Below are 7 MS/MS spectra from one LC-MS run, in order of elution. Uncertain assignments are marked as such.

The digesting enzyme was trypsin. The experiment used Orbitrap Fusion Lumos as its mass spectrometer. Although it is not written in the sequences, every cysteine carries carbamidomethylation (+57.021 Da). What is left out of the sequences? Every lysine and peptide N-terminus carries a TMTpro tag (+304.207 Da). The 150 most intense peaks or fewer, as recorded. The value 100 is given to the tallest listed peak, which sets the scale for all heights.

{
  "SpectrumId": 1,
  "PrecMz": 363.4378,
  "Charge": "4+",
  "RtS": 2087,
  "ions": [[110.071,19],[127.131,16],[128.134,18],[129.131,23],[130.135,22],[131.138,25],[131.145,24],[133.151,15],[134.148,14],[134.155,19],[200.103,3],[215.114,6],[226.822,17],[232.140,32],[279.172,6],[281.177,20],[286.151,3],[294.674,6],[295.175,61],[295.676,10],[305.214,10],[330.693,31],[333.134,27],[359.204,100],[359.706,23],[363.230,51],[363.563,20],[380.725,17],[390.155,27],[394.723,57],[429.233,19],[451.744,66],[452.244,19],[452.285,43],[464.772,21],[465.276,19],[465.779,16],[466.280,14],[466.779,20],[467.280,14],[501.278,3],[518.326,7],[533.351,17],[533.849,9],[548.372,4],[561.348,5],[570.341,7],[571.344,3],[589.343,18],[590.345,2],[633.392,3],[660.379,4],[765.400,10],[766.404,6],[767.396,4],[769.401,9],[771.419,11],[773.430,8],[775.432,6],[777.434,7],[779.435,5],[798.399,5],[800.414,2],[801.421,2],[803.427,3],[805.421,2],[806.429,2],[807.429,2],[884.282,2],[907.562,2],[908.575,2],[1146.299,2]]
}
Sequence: FHAGANVGCGR isolated at M+1
How sure: near certain, 98%
Next best: none found
Mods: only the fixed ones | Cleavages seen: 8 of 10
Fragment annotation:
ion	m/z
y2 +GR	232.140
b1 +F	452.285
b2 +H	589.343
b2++	295.175
b3 +A	660.379
b3++	330.693
b4++ +G	359.204
b5++ +A	394.723
b6++ +N	451.744
b7++ +V	501.278
y2-NH3	215.114
a2	561.348
internal AGA	200.103
H immonium	110.071
cleaved tag	305.214
tag reporter	127.131
tag reporter	128.134
tag reporter	129.131
tag reporter	130.135
tag reporter	131.138
tag reporter	131.145
tag reporter	133.151
tag reporter	134.148
tag reporter	134.155
b2++ isotope	295.676
b4++ isotope	359.706
b6++ isotope	452.244
b2 isotope	590.345

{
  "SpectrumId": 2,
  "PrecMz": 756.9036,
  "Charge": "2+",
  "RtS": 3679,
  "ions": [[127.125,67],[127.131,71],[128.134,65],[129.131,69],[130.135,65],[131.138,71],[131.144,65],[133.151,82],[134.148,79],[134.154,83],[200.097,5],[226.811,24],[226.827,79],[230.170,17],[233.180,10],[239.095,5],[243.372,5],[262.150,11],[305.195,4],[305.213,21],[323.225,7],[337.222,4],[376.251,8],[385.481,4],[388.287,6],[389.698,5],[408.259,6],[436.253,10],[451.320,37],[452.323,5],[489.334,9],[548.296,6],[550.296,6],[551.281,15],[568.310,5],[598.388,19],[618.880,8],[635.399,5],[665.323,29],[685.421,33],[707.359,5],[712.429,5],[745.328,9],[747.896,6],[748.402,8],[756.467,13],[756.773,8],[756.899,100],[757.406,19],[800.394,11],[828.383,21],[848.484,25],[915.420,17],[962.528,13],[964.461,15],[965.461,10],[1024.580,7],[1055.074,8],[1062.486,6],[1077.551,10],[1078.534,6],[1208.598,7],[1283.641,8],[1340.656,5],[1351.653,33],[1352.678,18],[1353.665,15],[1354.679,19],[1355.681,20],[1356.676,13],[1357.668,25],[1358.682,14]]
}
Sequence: MN[+0.9840]NYSFK
How sure: very likely, 95%
Next best: MNN[+0.9840]YSFK (long shot, 5%)
The fragments leave the site open.
Mods: deamidation on N2 | Error: -0.9 ppm | Cleavages seen: 6 of 6
Fragment annotation for the first candidate:
ion	m/z
y1 +K	451.320
y2 +F	598.388
y3 +S	685.421
y4 +Y	848.484
y5 +N	962.528
y6 +N[+0.9840]	1077.551
b1 +M	436.253
b2 +N[+0.9840]	551.281
b3 +N	665.323
b4 +Y	828.383
b5 +S	915.420
b6 +F	1062.486
a1	408.259
a4	800.394
p-H2O++	747.896
p++	756.899
cleaved tag	305.213
tag reporter	127.125
tag reporter	127.131
tag reporter	128.134
tag reporter	129.131
tag reporter	130.135
tag reporter	131.138
tag reporter	131.144
tag reporter	133.151
tag reporter	134.148
tag reporter	134.154
y1 isotope	452.323
p-H2O++ isotope	748.402
p++ isotope	757.406

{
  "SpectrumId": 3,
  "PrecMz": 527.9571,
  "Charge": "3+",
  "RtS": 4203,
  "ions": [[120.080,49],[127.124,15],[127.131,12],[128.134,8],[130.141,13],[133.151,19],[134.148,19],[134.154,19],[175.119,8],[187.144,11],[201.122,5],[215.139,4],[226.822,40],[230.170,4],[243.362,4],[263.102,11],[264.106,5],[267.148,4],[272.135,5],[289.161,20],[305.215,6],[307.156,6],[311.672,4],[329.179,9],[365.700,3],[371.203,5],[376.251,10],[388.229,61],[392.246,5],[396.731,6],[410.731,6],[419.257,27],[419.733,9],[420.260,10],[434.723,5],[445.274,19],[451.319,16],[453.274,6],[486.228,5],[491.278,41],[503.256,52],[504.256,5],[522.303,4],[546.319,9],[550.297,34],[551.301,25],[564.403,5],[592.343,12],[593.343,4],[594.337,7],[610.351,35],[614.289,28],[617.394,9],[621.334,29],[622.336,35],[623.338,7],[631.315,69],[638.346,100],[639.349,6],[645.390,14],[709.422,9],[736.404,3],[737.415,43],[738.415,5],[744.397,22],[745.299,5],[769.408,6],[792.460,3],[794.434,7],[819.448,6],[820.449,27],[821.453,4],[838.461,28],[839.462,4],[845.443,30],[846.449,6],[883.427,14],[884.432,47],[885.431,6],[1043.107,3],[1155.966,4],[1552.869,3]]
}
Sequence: AS[+27.9949]FVTLQDVGGR
How sure: very likely, 90%
Next best: none found
Mods: formylation on S2 | Error: +0.7 ppm | Cleavages seen: 10 of 11
Fragment annotation:
ion	m/z
y1 +R	175.119
y3 +GG	289.161
y4 +V	388.229
y5 +D	503.256
y6 +Q	631.315
y7 +L	744.397
y8 +T	845.443
b1 +A	376.251
b2 +S[+27.9949]	491.278
b3 +F	638.346
b4 +V	737.415
b5 +T	838.461
y3-NH3	272.135
y4-NH3	371.203
y5-NH3	486.228
y6-NH3	614.289
y6-H2O++	307.156
b5-H2O	820.449
a3	610.351
a4	709.422
internal TL-CO	187.144
internal VT	201.122
internal TL	215.139
internal S[+27.9949]F	263.102
F immonium	120.080
cleaved tag	305.215
tag reporter	127.124
tag reporter	127.131
tag reporter	128.134
tag reporter	130.141
tag reporter	133.151
tag reporter	134.148
tag reporter	134.154
internal S[+27.9949]F isotope	264.106
y5 isotope	504.256
b3 isotope	639.349
b4 isotope	738.415
b5-H2O isotope	821.453
b5 isotope	839.462
y8 isotope	846.449

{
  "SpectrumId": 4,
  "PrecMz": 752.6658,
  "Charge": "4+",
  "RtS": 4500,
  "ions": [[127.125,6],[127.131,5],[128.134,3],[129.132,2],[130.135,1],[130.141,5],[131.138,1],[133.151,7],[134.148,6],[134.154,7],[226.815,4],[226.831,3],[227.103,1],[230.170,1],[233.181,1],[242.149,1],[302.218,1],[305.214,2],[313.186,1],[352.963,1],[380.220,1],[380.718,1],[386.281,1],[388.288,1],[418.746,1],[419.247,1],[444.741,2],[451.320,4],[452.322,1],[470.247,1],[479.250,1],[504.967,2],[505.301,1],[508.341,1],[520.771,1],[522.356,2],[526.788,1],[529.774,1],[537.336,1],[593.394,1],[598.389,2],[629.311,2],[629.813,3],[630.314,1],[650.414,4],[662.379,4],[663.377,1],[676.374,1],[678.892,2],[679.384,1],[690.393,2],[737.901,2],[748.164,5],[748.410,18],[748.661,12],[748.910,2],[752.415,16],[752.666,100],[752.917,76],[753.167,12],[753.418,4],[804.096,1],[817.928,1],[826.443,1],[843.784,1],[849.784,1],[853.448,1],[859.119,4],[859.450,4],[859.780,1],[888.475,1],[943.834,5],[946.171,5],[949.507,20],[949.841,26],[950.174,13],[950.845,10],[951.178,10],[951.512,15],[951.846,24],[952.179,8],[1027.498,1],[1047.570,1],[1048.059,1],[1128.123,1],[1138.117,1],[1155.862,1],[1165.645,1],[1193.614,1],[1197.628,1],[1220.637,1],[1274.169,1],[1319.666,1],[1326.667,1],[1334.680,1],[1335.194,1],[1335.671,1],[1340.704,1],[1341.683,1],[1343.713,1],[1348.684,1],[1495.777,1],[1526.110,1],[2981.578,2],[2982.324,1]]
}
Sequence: unidentified

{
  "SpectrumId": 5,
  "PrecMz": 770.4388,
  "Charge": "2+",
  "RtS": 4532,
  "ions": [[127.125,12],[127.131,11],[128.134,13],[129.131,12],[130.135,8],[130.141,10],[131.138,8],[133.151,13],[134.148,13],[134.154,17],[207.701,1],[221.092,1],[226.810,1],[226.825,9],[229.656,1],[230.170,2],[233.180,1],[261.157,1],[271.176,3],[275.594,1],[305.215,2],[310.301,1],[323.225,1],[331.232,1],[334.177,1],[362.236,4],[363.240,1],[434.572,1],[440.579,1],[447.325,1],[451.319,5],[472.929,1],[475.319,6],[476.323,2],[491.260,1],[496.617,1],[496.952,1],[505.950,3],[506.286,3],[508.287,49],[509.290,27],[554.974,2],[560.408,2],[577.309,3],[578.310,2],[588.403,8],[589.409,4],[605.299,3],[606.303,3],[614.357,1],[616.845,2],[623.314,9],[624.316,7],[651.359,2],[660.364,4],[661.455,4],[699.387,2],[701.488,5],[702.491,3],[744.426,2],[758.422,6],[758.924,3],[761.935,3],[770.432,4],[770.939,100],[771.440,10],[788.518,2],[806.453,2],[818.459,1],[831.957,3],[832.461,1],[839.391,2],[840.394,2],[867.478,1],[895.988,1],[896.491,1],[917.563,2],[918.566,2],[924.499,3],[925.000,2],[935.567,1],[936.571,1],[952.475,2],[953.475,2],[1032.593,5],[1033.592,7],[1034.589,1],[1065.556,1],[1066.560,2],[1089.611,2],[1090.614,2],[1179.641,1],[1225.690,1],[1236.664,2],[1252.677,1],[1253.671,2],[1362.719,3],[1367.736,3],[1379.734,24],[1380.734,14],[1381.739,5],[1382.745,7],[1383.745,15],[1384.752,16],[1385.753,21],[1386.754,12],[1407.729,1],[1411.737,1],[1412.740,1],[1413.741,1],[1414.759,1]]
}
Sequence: GLLLSEN[+0.9840]GYLR
How sure: near certain, 99%
Next best: none found
Mods: deamidation on N7 | Error: +0.1 ppm | Cleavages seen: 9 of 10
Fragment annotation:
ion	m/z
y4	508.287
y5 +N[+0.9840]	623.314
y7 +SE	839.391
y8 +L	952.475
y9 +L	1065.556
b1 +G	362.236
b2 +L	475.319
b3 +L	588.403
b4 +L	701.488
b5 +S	788.518
b6 +E	917.563
b7 +N[+0.9840]	1032.593
b8 +G	1089.611
b9 +Y	1252.677
y2-NH3	271.176
y4-NH3	491.260
a2	447.325
a3	560.408
internal GYL	334.177
cleaved tag	305.215
tag reporter	127.125
tag reporter	127.131
tag reporter	128.134
tag reporter	129.131
tag reporter	130.135
tag reporter	130.141
tag reporter	131.138
tag reporter	133.151
tag reporter	134.148
tag reporter	134.154
b1 isotope	363.240
b2 isotope	476.323
y4 isotope	509.290
b3 isotope	589.409
y5 isotope	624.316
b4 isotope	702.491
y7 isotope	840.394
b6 isotope	918.566
b8 isotope	1090.614
b9 isotope	1253.671

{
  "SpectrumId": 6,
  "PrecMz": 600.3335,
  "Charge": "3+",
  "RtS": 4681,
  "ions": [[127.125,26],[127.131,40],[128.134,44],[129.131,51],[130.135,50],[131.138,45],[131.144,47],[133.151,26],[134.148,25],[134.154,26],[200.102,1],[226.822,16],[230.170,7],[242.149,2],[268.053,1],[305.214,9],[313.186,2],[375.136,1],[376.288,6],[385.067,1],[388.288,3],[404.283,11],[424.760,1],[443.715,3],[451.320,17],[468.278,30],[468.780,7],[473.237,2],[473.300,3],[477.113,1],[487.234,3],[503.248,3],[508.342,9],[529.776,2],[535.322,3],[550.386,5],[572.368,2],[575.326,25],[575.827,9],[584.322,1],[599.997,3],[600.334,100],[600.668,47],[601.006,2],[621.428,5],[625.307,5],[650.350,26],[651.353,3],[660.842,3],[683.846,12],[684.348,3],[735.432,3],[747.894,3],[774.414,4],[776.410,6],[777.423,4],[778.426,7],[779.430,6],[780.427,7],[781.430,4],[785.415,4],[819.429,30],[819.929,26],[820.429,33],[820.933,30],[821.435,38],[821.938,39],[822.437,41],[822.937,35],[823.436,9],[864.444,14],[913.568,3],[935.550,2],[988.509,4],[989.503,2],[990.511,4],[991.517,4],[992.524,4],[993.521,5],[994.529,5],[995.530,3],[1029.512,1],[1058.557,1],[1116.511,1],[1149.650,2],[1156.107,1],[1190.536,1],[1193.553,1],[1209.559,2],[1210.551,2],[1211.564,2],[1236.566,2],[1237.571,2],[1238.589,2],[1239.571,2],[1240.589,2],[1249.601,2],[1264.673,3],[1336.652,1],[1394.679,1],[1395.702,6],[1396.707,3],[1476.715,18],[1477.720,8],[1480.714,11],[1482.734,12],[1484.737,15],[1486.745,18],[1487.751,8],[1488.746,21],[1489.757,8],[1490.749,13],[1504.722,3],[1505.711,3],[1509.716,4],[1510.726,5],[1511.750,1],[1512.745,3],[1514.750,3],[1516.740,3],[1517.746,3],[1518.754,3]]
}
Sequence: none found

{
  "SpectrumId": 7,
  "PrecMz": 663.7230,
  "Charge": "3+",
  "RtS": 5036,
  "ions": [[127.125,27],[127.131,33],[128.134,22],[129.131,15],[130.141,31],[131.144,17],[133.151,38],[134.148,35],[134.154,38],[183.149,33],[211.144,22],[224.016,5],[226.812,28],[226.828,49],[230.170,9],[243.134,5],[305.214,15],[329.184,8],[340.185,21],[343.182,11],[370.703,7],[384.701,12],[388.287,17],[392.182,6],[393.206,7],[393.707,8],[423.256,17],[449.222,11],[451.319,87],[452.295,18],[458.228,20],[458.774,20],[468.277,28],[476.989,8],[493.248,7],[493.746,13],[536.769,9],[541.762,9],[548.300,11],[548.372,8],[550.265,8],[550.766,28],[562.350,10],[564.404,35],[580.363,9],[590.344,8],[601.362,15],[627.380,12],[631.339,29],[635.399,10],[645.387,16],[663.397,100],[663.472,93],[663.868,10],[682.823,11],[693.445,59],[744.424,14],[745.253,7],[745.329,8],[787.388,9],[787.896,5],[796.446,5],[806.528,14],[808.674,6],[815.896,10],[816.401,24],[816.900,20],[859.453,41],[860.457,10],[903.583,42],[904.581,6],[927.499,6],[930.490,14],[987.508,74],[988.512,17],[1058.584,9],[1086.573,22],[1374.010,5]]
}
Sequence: YYLN[+0.9840]AGVPIEIK
How sure: near certain, 99%
Next best: none found
Mods: deamidation on N4 | Error: -0.4 ppm | Cleavages seen: 11 of 11
Fragment annotation:
ion	m/z
y1 +K	451.319
y2 +I	564.404
y3 +E	693.445
y4 +I	806.528
y5 +P	903.583
y5++	452.295
b1 +Y	468.277
b2 +Y	631.339
b3 +L	744.424
b4 +N[+0.9840]	859.453
b5 +A	930.490
b6 +G	987.508
b7 +V	1086.573
a7	1058.584
internal PI-CO	183.149
internal PI	211.144
internal IE	243.134
internal PIE	340.185
internal YLN[+0.9840]	392.182
cleaved tag	305.214
tag reporter	127.125
tag reporter	127.131
tag reporter	128.134
tag reporter	129.131
tag reporter	130.141
tag reporter	131.144
tag reporter	133.151
tag reporter	134.148
tag reporter	134.154
b4 isotope	860.457
y5 isotope	904.581
b6 isotope	988.512